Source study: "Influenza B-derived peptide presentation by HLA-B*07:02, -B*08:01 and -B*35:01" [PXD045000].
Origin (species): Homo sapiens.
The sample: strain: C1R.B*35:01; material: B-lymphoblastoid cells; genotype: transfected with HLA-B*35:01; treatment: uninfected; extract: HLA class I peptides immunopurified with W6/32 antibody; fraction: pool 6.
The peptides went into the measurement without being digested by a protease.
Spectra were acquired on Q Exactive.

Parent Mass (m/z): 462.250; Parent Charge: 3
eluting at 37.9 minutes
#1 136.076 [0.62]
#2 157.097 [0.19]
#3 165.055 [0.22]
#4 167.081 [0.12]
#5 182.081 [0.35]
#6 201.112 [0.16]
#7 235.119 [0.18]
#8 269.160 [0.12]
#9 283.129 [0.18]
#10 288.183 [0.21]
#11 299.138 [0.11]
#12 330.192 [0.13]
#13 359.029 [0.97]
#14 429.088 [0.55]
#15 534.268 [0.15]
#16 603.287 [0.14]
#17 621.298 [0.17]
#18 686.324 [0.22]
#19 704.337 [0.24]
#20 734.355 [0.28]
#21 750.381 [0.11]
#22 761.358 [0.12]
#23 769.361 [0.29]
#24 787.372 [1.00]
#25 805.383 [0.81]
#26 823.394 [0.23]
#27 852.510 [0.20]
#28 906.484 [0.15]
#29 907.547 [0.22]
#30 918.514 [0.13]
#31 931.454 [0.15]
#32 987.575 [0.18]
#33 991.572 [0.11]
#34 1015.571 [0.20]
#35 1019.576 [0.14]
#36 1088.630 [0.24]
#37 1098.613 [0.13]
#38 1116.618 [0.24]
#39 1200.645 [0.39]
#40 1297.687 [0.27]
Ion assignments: {"182.081": "y(1)", "283.129": "y(2)", "931.454": "y(7)", "1200.645": "y(9)", "1297.687": "y(10)", "167.081": "b(2)-H2O", "157.097": "a(2)", "750.381": "PPKYYT internal", "136.076": "imm Y"}
Hits: {"SPIRPPKYYTY": 0.99}
Monoisotopic mass: 1383.7187 Da; Protein: Prolyl endopeptidase-like (PREPL, Q4J6C6); Protein positions: 410-420; Precursor neutral mass: 1383.728 Da; Residues whose order the peaks leave open: I3-R4, P5-Y9